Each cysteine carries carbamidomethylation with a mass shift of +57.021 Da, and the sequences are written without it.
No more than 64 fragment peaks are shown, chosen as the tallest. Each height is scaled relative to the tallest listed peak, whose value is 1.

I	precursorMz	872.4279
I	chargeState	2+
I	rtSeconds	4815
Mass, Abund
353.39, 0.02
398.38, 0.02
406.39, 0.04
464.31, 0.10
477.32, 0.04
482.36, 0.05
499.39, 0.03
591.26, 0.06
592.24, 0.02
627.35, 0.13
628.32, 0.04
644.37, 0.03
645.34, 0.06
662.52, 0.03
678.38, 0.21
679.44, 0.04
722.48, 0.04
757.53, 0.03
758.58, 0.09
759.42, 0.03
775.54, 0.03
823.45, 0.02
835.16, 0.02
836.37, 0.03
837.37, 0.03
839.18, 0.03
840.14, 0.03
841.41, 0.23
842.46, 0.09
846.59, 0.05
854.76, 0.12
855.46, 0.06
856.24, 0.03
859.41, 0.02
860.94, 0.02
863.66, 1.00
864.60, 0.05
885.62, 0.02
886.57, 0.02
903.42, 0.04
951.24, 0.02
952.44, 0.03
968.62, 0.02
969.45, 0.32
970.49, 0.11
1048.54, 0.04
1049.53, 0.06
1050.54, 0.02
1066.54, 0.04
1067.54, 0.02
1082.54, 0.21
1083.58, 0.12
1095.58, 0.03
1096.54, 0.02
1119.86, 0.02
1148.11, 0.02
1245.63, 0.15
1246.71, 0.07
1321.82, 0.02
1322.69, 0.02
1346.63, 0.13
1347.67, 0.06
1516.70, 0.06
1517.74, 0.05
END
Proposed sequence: QVGLTYIQYSNACAR (99%)
Theoretical neutral mass: 1742.8410 Da
Explained intensity: 77%
Bonds covered: 9 of 14
Fragment assignments: y4 477.32, y5 +N 591.26, y6 +S 678.38, y7 +Y 841.41, y8 +Q 969.45, y9 +I 1082.54, y10 +Y 1245.63, y11 +T 1346.63, y13 +GL 1516.70, b4 398.38, b5 +T 499.39, b6 +Y 662.52, b7 +I 775.54, b8 +Q 903.42, b9 +Y 1066.54, y7-H2O 823.45, y8-NH3 952.44, b5-NH3 482.36, b6-H2O 644.37, b6-NH3 645.34, b7-H2O 757.53, b8-NH3 886.57, b9-H2O 1048.54, b9-NH3 1049.53, b7-NH3 or y13^2 758.58, prec-H2O^2 863.66, y5 M+1 592.24, y6 M+1 679.44, y7 M+1 842.46, y8 M+1 970.49, b9-NH3 M+1 1050.54, b9 M+1 1067.54, y9 M+1 1083.58, y10 M+1 1246.71, y11 M+1 1347.67, y13 M+1 1517.74

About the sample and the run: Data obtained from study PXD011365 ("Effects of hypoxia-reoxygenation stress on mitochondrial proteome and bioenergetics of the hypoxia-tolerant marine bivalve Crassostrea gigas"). Sampled organism(s): Magallana gigas. Recorded for this sample: material: gill mitochondria; extract: phosphoprotein-enriched mitochondrial proteins. Peptides were produced with trypsin as the protease. MS/MS fragmentation: CID. Fragment masses are of low resolution, good to about 0.5 m/z.